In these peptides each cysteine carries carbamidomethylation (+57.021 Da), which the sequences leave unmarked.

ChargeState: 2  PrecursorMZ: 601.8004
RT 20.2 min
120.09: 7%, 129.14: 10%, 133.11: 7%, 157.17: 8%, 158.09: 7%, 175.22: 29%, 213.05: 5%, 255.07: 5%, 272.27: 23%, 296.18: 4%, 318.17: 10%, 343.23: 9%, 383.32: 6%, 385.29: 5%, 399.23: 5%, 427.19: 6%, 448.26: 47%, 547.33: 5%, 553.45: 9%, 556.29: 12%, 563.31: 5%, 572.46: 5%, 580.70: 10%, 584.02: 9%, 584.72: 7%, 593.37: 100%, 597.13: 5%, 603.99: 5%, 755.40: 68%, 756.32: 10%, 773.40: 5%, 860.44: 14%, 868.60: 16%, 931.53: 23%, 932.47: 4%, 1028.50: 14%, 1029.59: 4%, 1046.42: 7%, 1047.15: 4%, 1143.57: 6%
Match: RDAPLSDLCR (99%)
Mods: only the fixed ones
Formula: C48H83N17O17S
Mass error: -0.9 ppm
Share of listed intensity explained: 58%
Cleavages seen: 8 of 9
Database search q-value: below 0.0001
From protein: Terminal nucleotidyltransferase 4B (TENT4B, Q8NDF8)
Taxon: Homo sapiens
Neutral mass: 1201.586 Da
Stretches of unproven order: P4-L5
Peak labels:
120.09: 7% [n/a], 129.14: 10% [a1], 133.11: 7% [n/a], 157.17: 8% [y1-H2O], 158.09: 7% [n/a], 175.22: 29% [y1], 213.05: 5% [n/a], 255.07: 5% [b2-NH3], 272.27: 23% [b2], 296.18: 4% [n/a], 318.17: 10% [y2-NH3], 343.23: 9% [b3], 383.32: 6% [n/a], 385.29: 5% [n/a], 399.23: 5% [n/a], 427.19: 6% [n/a], 448.26: 47% [y3], 547.33: 5% [n/a], 553.45: 9% [b5], 556.29: 12% [n/a], 563.31: 5% [y4], 572.46: 5% [n/a], 580.70: 10% [n/a], 584.02: 9% [n/a], 584.72: 7% [n/a], 593.37: 100% [n/a], 597.13: 5% [n/a], 603.99: 5% [n/a], 755.40: 68% [b7], 756.32: 10% [b7 13C], 773.40: 5% [n/a], 860.44: 14% [y7], 868.60: 16% [b8], 931.53: 23% [y8], 932.47: 4% [y8 13C], 1028.50: 14% [b9], 1029.59: 4% [n/a], 1046.42: 7% [y9], 1047.15: 4% [n/a], 1143.57: 6% [n/a]

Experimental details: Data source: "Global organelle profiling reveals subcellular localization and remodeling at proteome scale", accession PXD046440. Species in the dataset: Homo sapiens and Human coronavirus OC43. Sample conditions: strain: HEK293; material: cells. enzyme=trypsin. Tandem mass spectra were obtained on Orbitrap Fusion Lumos by means of HCD fragmentation. Fragment tolerance: 0.5 m/z.